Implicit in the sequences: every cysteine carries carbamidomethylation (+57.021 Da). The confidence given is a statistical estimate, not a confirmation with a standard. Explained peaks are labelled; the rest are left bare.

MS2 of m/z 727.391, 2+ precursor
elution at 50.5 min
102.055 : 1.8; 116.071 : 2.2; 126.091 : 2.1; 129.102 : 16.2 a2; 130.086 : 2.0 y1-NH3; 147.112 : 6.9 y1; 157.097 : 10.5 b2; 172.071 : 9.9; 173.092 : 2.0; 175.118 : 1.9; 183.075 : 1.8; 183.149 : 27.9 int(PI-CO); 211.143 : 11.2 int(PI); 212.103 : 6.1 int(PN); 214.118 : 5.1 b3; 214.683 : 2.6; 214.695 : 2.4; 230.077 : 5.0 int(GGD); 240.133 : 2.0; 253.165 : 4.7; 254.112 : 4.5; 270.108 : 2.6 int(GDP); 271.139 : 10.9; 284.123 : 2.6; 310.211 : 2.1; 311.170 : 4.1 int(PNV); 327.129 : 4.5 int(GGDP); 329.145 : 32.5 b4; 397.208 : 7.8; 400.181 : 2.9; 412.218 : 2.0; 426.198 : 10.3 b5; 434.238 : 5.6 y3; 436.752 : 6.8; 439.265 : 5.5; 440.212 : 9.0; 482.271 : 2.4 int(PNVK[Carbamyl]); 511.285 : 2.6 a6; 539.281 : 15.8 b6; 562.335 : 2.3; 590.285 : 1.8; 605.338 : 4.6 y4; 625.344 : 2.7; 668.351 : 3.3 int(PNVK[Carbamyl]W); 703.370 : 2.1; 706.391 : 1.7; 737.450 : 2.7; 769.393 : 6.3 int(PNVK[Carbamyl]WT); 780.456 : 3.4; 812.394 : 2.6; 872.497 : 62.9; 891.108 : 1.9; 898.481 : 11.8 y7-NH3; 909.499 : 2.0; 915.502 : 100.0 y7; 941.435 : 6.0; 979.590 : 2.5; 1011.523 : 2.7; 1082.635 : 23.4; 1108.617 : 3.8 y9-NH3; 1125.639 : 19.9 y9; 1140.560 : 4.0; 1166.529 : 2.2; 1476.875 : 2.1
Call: VGGDPIPNVK[Carbamyl]WTK (0.90)
Modifications: carbamylation on K10 | Elemental formula: C66H104N18O19 | Calculated mass: 1452.7725 Da | Share of listed intensity explained: 60% | Backbone bonds with an ion: 8 of 12 | Precursor neutral mass: 1452.767 Da | Stretches of unproven order: V1-G2, P7-V9, W11-T12

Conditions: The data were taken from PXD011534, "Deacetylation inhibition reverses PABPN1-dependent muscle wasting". Species: Mus musculus. Experimental condition: genotype: PABPN1 knockdown (shRNA); extract: acetyl-lysine peptide enrichment. For digestion, trypsin was used. What were the spectra measured on? Q Exactive.